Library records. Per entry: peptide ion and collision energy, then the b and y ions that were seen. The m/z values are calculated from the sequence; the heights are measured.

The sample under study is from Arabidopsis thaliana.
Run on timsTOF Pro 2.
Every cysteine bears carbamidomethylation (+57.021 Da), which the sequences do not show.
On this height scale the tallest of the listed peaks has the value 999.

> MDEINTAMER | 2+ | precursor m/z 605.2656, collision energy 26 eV
• 247.075|938 = b(2)
• 435.202|999 = y(3)
• 489.201|800 = b(4)
• 506.239|342 = y(4)
• 607.287|561 = y(5)
• 721.330|438 = y(6)
• 834.414|342 = y(7)
• 963.456|376 = y(8)
• 1078.483|568 = y(9)

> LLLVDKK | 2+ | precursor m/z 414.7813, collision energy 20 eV
• 275.208|119 = y(2)
• 390.235|445 = y(3)
• 489.303|500 = y(4)
• 602.387|999 = y(5)
• 715.471|581 = y(6)

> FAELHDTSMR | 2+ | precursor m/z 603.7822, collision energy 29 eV
• 219.113|224 = b(2)
• 348.155|692 = b(3)
• 494.239|743 = y(4)
• 609.266|442 = y(5)
• 713.325|314 = b(6)
• 746.325|999 = y(6)
• 859.409|480 = y(7)
• 988.452|224 = y(8)

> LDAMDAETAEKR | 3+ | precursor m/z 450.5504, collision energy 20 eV
• 229.118|703 = b(2)
• 525.748|999 = y(9)²⁺
• 561.266|886 = y(10)²⁺
• 604.341|929 = y(5)
• 618.780|894 = y(11)²⁺
• 804.421|725 = y(7)
• 919.448|584 = y(8)

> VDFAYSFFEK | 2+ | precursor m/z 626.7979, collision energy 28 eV
• 215.103|701 = b(2)
• 433.208|999 = b(4)
• 570.292|751 = y(4)
• 657.324|571 = y(5)
• 820.388|422 = y(6)
• 891.425|341 = y(7)
• 1038.493|502 = y(8)
• 1153.520|124 = y(9)

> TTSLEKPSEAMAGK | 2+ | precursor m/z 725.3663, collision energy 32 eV
• 532.261|660 = b(5)
• 693.324|669 = y(7)
• 790.376|999 = y(8)
• 973.484|855 = b(9)
• 1047.514|85 = y(10)
• 1175.561|737 = b(11)